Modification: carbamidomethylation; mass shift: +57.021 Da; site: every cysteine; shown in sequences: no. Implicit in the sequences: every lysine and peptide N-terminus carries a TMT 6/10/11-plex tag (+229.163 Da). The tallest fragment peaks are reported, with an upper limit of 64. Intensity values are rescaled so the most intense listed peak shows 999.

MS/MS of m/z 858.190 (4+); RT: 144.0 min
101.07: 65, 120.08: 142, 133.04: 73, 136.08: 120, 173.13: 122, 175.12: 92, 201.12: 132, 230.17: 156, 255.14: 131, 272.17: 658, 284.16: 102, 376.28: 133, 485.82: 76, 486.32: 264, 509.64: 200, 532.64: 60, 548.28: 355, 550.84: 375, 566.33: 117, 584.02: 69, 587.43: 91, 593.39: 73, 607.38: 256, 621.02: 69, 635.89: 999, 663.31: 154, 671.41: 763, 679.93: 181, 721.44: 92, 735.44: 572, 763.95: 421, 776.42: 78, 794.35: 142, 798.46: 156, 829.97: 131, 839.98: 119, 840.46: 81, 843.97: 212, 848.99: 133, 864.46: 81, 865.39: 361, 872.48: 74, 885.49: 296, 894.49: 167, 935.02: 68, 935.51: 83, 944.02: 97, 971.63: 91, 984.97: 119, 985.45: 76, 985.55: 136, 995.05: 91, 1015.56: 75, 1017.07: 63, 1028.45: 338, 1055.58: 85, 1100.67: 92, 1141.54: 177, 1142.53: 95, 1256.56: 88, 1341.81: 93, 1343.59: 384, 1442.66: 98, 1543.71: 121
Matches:
1. KVAVDELGAQGCTVTVSDLYAMDFEPR | secure
Molecular formula: C144[13C]8H243N35[15N]2O48S2 | Share of listed intensity explained: 77% | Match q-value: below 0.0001 | From protein: N-ribosyldihydronicotinamide:quinone dehydrogenase 2 (NQO2, A0ABI7XSZ0) | Precursor neutral mass: 3428.731 Da
Explained peaks:
mz,ion
175.12,y1
272.17,y2
548.28,y4
663.31,y5
794.35,y6
865.39,y7
1028.45,y8
1141.54,y9
1256.56,y10
1343.59,y11
1442.66,y12
1543.71,y13
587.43,b1
971.63,b5
486.32,b5²⁺
1100.67,b6
550.84,b6²⁺
607.38,b7²⁺
635.89,b8²⁺
1341.81,b9
671.41,b9²⁺
735.44,b10²⁺
763.95,b11²⁺
843.97,b12²⁺
894.49,b13²⁺
944.02,b14²⁺
255.14,y2-NH3
885.49,b13-H2O²⁺
935.02,b14-H2O²⁺
935.51,b14-NH3²⁺
985.55,b15-H2O²⁺
173.13,int. TV-CO
201.12,int. TV
101.07,Q immonium
120.08,F immonium
133.04,C(cam) immonium
136.08,Y immonium
230.17,intact tag

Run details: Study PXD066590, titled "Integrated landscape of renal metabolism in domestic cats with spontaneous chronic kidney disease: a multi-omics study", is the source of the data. Sampled organism(s): Felis catus. The sample: material: kidney cortex. Proteolytic enzyme: trypsin. Measurements were performed with Orbitrap Fusion Lumos as the instrument.